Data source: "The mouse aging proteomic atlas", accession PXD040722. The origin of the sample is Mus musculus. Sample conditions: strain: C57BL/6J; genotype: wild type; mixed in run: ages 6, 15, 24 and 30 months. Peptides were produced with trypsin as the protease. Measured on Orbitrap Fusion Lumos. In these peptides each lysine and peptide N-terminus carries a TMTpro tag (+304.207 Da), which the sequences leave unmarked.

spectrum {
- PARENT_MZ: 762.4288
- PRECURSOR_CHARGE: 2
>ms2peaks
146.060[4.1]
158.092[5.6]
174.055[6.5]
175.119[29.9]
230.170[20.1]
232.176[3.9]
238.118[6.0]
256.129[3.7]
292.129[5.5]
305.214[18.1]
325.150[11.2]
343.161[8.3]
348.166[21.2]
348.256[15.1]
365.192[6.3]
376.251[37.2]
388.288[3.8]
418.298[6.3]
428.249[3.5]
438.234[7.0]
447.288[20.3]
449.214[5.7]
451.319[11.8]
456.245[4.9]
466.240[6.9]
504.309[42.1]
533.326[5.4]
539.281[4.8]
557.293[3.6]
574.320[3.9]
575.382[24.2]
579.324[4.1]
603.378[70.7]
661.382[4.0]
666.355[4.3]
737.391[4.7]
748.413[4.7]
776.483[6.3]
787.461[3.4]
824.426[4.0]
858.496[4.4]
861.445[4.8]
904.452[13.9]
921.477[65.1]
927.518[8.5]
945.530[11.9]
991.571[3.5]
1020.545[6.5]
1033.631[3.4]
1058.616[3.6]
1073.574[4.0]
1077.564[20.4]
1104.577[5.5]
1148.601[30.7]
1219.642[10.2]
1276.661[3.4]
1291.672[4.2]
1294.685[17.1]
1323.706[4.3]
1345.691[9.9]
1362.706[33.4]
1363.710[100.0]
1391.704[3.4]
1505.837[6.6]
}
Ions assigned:
175.119 y1+
365.192 y2+
466.240 y3+
579.324 y4+
666.355 y5+
737.391 y6+
824.426 y7+
921.477 y8+
1020.545 y9+
1077.564 y10+
539.281 y10++
1148.601 y11+
376.251 b1+
447.288 b2+
504.309 b3+
603.378 b4+
787.461 b6+
858.496 b7+
945.530 b8+
1058.616 b9+
158.092 y1-NH3+
348.166 y2-NH3+
449.214 y3-NH3+
904.452 y8-NH3+
927.518 b8-H2O+
348.256 a1+
575.382 a4+
238.118 internal PSA-H2O
256.129 internal PSA
292.129 internal TW[Trp->Kynurenin]
343.161 internal PSAS
456.245 internal PSASI
557.293 internal PSASIT
305.214 whole tag
Rank 1: AAGVPSASITW[Trp->Kynurenin]R
Certainty: good
Not ruled out: none found
Mass error: +0.1 ppm; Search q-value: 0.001; Source protein: Basement membrane-specific heparan sulfate proteoglycan core protein (Hspg2, Q05793); Location: 1978-1989; Protein's organism: Mus musculus; Observed mass: 1522.843 Da; Residues whose order the peaks leave open: none